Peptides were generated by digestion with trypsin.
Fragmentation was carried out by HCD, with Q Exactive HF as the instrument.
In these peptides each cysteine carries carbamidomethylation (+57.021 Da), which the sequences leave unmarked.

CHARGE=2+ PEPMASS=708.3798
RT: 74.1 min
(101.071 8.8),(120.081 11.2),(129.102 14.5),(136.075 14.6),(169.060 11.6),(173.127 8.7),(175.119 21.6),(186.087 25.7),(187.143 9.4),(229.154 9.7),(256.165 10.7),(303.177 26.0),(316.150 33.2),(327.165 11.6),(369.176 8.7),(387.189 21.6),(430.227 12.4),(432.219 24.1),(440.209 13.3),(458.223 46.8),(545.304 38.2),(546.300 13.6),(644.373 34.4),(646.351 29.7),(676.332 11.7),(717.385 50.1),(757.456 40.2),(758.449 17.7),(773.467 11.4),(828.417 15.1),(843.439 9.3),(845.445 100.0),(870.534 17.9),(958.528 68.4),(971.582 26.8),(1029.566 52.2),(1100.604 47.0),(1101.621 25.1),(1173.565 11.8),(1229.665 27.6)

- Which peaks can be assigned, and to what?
  Q immonium 101.071
y1 175.119
b3-H2O 369.176
b3 387.189
a4 430.227
y3 432.219
b4-H2O 440.209
b4 458.223
y5 646.351
y6 717.385
y7-NH3 828.417
y7 845.445
y8 958.528
y9 1029.566

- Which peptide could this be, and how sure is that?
  KEEALQALTQER
Confidence in the match: 98%

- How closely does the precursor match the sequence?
  Calculated m/z 708.3781 implies an error of +2.4 ppm.

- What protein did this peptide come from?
  PHLDB3 protein (PHLDB3, A5PJD1, Bos taurus), residues 310 to 321.

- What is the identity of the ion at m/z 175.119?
  The peak at m/z 175.119 comes from y1, that is, the last residue (R), charge 1+.

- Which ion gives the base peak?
  The ion observed at m/z 845.445 is y7. It represents the last 7 residues (QALTQER), charge 1+.